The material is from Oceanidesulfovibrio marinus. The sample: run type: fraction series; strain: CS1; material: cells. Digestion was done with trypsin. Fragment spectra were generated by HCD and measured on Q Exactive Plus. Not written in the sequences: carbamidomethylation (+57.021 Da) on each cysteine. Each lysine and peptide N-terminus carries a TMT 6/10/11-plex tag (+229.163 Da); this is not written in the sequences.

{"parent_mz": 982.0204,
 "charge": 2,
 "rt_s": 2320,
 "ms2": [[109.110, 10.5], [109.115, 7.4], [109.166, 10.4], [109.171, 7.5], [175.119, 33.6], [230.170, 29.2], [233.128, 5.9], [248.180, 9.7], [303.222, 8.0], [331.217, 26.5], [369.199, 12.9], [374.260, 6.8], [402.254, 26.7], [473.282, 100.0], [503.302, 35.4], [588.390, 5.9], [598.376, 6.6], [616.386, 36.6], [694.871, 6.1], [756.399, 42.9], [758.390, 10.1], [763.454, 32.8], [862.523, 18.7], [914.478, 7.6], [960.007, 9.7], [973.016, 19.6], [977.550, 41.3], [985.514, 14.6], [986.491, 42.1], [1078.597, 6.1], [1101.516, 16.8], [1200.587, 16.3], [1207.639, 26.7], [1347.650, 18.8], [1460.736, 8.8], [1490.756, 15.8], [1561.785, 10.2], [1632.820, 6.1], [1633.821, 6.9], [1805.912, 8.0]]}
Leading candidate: TATLFVDTEPADAQVR
Certainty: secure, 99%
PTMs: only the fixed ones
Chemical formula: C83[13C]4H140N21[15N]O29
Mass error: +0.1 ppm
Backbone bonds with an ion: 12 of 15
Peaks accounted for: 175.119 y1, 230.170 tag ion, 303.222 a1, 331.217 b1, 374.260 a2, 402.254 b2, 473.282 y4, 503.302 b3, 588.390 a4, 598.376 b4-H2O, 616.386 b4, 756.399 y7, 763.454 b5, 862.523 b6, 973.016 precursor-H2O 2+, 977.550 b7, 986.491 y9, 1078.597 b8, 1101.516 y10, 1200.587 y11, 1207.639 b9, 1347.650 y12, 1460.736 y13, 1490.756 b12, 1561.785 b13, 1632.820 y15, 1633.821 y15 isotope